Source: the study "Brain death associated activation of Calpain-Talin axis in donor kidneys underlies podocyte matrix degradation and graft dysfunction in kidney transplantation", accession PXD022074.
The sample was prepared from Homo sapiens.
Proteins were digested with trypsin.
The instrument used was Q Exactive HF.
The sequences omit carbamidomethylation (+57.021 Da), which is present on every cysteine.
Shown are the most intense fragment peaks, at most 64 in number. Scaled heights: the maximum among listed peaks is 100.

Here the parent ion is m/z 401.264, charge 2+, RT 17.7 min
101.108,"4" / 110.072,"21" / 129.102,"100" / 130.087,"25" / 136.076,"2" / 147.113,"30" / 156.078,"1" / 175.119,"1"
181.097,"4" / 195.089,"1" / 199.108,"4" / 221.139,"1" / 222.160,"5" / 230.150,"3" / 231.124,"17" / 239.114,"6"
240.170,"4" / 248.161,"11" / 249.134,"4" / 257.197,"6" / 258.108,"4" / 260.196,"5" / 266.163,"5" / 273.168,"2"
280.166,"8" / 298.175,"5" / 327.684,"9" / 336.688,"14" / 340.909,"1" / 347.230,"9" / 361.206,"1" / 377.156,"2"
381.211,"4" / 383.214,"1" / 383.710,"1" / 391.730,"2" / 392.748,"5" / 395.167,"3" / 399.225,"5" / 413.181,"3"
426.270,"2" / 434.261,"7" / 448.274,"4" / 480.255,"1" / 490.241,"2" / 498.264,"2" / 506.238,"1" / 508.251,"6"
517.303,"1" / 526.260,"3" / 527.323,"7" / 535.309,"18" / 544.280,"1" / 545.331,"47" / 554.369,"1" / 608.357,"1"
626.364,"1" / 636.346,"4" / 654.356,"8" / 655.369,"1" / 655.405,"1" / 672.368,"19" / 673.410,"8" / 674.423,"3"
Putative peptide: KKPTVTK [99%]
Mods: none
Molecular formula: C36H68N10O10
Cleavages seen: 5 of 6
Interpreted peaks:
101.108,"4" = a1 / 110.072,"21" = ? / 129.102,"100" = y1-18 / 130.087,"25" = y1-17 / 136.076,"2" = ? / 147.113,"30" = y1 / 156.078,"1" = ? / 175.119,"1" = ?
181.097,"4" = ? / 195.089,"1" = ? / 199.108,"4" = ? / 221.139,"1" = ? / 222.160,"5" = ? / 230.150,"3" = y2-18 / 231.124,"17" = ? / 239.114,"6" = ?
240.170,"4" = b2-17 / 248.161,"11" = y2 / 249.134,"4" = ? / 257.197,"6" = b2 / 258.108,"4" = ? / 260.196,"5" = ? / 266.163,"5" = ? / 273.168,"2" = y5(2+)
280.166,"8" = int. PTV-18 / 298.175,"5" = int. PTV / 327.684,"9" = ? / 336.688,"14" = ? / 340.909,"1" = ? / 347.230,"9" = y3 / 361.206,"1" = ? / 377.156,"2" = ?
381.211,"4" = ? / 383.214,"1" = ? / 383.710,"1" = ? / 391.730,"2" = ? / 392.748,"5" = precursor-17(2+) / 395.167,"3" = ? / 399.225,"5" = int. PTVT / 413.181,"3" = ?
426.270,"2" = int. KPTV / 434.261,"7" = ? / 448.274,"4" = y4 / 480.255,"1" = ? / 490.241,"2" = ? / 498.264,"2" = ? / 506.238,"1" = ? / 508.251,"6" = ?
517.303,"1" = ? / 526.260,"3" = ? / 527.323,"7" = y5-18 / 535.309,"18" = ? / 544.280,"1" = ? / 545.331,"47" = y5 / 554.369,"1" = b5 / 608.357,"1" = ?
626.364,"1" = ? / 636.346,"4" = ? / 654.356,"8" = ? / 655.369,"1" = ? / 655.405,"1" = ? / 672.368,"19" = ? / 673.410,"8" = ? / 674.423,"3" = ?